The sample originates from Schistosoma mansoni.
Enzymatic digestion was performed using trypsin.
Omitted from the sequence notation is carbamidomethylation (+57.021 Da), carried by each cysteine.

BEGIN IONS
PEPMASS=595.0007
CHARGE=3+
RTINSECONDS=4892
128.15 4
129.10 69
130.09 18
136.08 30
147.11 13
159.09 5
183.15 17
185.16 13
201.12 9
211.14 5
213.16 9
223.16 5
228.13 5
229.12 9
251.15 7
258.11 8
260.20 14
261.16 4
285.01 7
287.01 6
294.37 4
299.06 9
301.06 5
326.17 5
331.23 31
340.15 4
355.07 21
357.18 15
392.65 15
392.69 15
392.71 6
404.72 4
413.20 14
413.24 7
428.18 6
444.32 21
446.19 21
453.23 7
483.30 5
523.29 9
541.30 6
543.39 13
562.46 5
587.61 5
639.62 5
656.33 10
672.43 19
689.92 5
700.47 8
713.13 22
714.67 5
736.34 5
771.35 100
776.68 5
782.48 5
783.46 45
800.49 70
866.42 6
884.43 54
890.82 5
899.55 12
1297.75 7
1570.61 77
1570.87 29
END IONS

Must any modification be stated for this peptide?
No reportable modification.

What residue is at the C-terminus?
K, that is, lysine.

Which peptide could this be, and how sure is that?
DDKSPLDIVQEVIALK [0.99]

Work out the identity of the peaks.
771.35  b7+
800.49  y7+
129.10  y1-H2O+
884.43  b8+
783.46  y7-NH3+
331.23  y3+
444.32  y4+
446.19  b4+
672.43  y6+
130.09  y1-NH3+
183.15  int. PL-CO
357.18  int. VQE
413.20  int. SPLD
260.20  y2+
543.39  y5+
147.11  y1+
185.16  int. IV-CO
899.55  y8+
656.33  b6+
213.16  int. IV
229.12  int. LD
201.12  int. LD-CO
258.11  int. QE
413.24  int. EVIA
866.42  b8-H2O+
428.18  b4-H2O+
782.48  y7-H2O+
228.13  int. VQ
211.14  int. PL
326.17  int. PLD